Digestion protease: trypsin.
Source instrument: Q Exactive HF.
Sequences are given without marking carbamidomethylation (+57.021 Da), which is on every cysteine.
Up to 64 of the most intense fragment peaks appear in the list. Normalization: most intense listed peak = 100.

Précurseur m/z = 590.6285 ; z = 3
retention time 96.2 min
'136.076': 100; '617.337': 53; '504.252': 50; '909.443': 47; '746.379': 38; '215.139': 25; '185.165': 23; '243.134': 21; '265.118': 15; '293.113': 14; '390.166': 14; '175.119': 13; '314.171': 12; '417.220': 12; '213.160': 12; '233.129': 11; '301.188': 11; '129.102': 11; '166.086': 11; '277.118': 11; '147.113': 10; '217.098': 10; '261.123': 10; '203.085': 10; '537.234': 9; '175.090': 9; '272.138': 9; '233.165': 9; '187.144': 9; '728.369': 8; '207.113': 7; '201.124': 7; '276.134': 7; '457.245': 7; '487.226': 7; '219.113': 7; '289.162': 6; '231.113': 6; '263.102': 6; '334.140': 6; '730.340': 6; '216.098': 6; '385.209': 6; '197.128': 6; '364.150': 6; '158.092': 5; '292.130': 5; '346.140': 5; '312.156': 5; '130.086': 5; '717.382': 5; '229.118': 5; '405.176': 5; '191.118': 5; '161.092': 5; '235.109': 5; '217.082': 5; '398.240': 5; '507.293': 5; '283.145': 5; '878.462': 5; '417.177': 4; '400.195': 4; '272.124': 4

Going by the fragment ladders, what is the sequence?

Given a precursor m/z of 590.6285 and a charge of 3+, the neutral mass equals 1768.864 Da.

y series, C-terminal residue first, counted from water plus a proton (19.018):
y1 175.119: +156.101 = R
y2 289.162: +114.043 = N
y3 417.220: +128.058 = Q
y4 504.252: +87.032 = S
y5 617.337: +113.085 = L/I
y6 746.379: +129.042 = E
y7 909.443: +163.064 = Y
Subtract the last y ion from the whole peptide (MH+): 860.43 = a gap, left open

b series | from N-terminus | start H+ (1.007):
b2 243.134: +242.127 = a gap (could be E + L/I, or K + N, in either order)
b3 314.171: +71.037 = A
b4 385.209: +71.038 = A

b 385.209 plus y 909.443 differs from the neutral mass plus two protons by 476.23 = a gap, left open

These singly charged ions give only part of the sequence: (242.127 Da)AA(476.23 Da)YELSQNR. Read L as L or I.

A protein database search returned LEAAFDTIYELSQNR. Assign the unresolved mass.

The gap of 242.127 is LE, calculated 242.127.
The gap of 476.23 is FDTI, calculated 476.227.
The peptide's calculated mass is 1768.863 Da.

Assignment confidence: 0.99
Fragment matches:
* 175.12 = y(1)
* 289.16 = y(2)
* 417.22 = y(3)
* 504.25 = y(4)
* 617.34 = y(5)
* 746.38 = y(6)
* 909.44 = y(7)
* 243.13 = b(2)
* 314.17 = b(3)
* 385.21 = b(4)
* 158.09 = y(1)-17
* 272.14 = y(2)-17
* 400.20 = y(3)-17
* 487.23 = y(4)-17
* 728.37 = y(6)-18
* 730.34 = b(7)-18
* 215.14 = a(2)
* 191.12 = int. AF-28
* 201.12 = int. LS
* 216.10 = int. SQ
* 217.08 = int. DT
* 219.11 = int. AF
* 235.11 = int. FD-28
* 263.10 = int. FD
* 265.12 = int. YE-28
* 272.12 = int. EAA
* 293.11 = int. YE
* 334.14 = int. AFD
* 346.14 = int. FDT-18
* 364.15 = int. FDT
* 405.18 = int. AAFD
* 136.08 = immonium Y